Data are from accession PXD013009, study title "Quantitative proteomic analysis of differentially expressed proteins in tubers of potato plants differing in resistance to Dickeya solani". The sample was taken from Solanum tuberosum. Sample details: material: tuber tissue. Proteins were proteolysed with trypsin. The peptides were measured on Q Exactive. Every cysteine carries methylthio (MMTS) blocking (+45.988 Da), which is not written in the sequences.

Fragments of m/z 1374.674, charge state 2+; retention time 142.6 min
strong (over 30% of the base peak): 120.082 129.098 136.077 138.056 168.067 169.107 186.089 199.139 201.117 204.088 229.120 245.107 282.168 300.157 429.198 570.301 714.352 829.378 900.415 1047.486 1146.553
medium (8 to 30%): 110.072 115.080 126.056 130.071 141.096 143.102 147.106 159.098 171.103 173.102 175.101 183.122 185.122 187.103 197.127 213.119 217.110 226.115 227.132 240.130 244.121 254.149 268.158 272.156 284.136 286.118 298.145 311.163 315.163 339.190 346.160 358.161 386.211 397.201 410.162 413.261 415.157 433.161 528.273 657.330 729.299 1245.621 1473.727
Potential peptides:
  STDELNSLSSQIVEVVFADGSPSGGPR [good, 90%]
Mods: none | Elemental formula: C116H186N32O45 | Backbone bonds with an ion: 11 of 26 | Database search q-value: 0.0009 | Residues the ladder does not order: S1-E4, L5-I12, V13-E14, P22-S23, G24-R27
Matched peaks: 386.211 = y4, 570.301 = y6, 657.330 = y7, 714.352 = y8, 829.378 = y9, 900.415 = y10, 1047.486 = y11, 1146.553 = y12, 1245.621 = y13, 1473.727 = y15, 433.161 = b4, 729.299 = b7-H2O, 315.163 = internal-LNS, 358.161 = internal-DEL, 120.082 = F immonium